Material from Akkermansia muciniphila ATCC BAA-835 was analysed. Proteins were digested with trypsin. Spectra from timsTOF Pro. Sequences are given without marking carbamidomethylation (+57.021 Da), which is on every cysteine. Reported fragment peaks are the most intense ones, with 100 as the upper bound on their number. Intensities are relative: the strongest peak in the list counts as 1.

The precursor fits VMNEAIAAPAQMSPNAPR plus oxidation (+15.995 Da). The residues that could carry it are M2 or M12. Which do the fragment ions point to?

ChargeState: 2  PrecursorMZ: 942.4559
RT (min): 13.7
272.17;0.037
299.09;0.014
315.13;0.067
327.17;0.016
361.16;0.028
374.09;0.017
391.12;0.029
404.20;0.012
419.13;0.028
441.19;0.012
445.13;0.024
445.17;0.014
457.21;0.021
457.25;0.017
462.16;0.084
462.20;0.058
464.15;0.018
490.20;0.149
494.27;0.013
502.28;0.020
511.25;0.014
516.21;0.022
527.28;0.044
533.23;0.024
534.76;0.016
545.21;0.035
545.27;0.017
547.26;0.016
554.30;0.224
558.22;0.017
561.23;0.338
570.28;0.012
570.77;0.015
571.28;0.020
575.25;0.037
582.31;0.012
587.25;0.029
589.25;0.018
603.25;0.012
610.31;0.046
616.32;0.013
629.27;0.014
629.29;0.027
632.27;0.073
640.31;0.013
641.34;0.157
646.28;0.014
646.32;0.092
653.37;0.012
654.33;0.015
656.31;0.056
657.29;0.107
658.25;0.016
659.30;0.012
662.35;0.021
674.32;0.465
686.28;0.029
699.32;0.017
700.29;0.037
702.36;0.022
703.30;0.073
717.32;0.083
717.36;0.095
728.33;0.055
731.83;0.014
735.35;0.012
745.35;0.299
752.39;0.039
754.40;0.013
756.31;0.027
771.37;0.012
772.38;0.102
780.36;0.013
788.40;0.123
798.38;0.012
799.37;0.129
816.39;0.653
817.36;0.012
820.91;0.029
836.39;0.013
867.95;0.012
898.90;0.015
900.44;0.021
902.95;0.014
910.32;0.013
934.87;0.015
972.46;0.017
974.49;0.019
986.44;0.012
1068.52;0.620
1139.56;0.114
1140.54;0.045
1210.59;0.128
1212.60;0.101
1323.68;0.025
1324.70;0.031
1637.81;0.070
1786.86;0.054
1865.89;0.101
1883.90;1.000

b6 at 674.32, b8 at 816.39 and y10 at 1068.52: consistent with M2, not with M12. The location is M2: VM[+15.9949]NEAIAAPAQMSPNAPR.

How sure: confident, 99%
Ion assignments: 272.17 y2 | 315.13 int NEA | 361.16 b3 | 457.25 y4 | 462.16 int M[+15.9949]NEA | 462.20 a4 | 490.20 b4 | 533.23 a5 | 534.76 y10++ | 554.30 y5 | 561.23 b5 | 570.28 y11++ | 641.34 y6 | 646.32 a6 | 656.31 b6-H2O | 657.29 b6-NH3 | 662.35 y13++ | 674.32 b6 | 717.36 a7 | 728.33 b7-NH3 | 745.35 b7 | 752.39 b8-CH4SO | 772.38 y7 | 788.40 a8 | 798.38 b8-H2O | 799.37 b8-NH3 | 816.39 b8 | 900.44 y8 | 1068.52 y10 | 1139.56 y11 | 1210.59 y12 | 1323.68 y13 | 1637.81 y16 | 1883.90 precursor